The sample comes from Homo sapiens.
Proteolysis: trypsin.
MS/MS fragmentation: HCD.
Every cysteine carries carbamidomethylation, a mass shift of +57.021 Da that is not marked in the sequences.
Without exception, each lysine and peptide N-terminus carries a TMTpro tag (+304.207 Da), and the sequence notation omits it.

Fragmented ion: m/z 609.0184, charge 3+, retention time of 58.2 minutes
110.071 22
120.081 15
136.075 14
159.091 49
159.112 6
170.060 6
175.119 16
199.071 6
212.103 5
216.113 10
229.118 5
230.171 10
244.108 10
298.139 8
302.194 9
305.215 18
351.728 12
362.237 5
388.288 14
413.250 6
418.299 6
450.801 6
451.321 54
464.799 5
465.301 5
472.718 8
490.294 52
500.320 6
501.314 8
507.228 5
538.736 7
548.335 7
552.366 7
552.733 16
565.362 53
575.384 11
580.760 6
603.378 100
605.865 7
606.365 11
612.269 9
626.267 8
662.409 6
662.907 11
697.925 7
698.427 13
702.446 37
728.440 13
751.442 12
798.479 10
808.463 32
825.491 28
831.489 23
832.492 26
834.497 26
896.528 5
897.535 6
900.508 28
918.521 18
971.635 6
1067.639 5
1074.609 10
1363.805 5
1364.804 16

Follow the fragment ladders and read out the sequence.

The precursor at m/z 609.0184, charge 3+, has a neutral mass of 1824.033 Da.

The y ladder begins at 19.018 (water plus a proton) and is read from the C-terminus:
y1 451.321: +432.303 = K(+304.21)
y2 565.362: +114.041 = N
y3 751.442: +186.080 = W
y4 808.463: +57.021 = G
Going from the last y ion to the whole peptide (MH+): 1016.58 = an unread stretch

In the b series, reading runs from the N-terminus and begins at a proton (1.007):
b1 362.237: +361.230 = G with the terminal +304.21
b2 490.294: +128.057 = Q
b3 603.378: +113.084 = L/I
b4 702.446: +99.068 = V
b5 831.489: +129.043 = E
b6 918.521: +87.032 = S
b? 1074.609: +156.088 = a gap that could be R, or G + V
Final b -> MH+ less water: 732.42 = an unread stretch

Given the precursor mass, the b ion at 918.521 and the y ion at 808.463 break bonds that are 99.06 apart: V

Match = GQLVESVGWNK, mass (calc.) = 1824.039 Da. Note that the steps do not separate L from I.

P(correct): 0.99
Labelled peaks: y1 +K at 451.321 | y2 +N at 565.362 | y3 +W at 751.442 | y4 +G at 808.463 | b1 +G at 362.237 | b2 +Q at 490.294 | b3 +L at 603.378 | b4 +V at 702.446 | b5 +E at 831.489 | b6 +S at 918.521 | b8 +VG at 1074.609 | y2-NH3 at 548.335 | b6-H2O at 900.508 | a3 at 575.384 | int. GW-CO at 216.113 | int. VE at 229.118 | int. GW at 244.108 | immonium W at 159.091 | intact tag at 305.215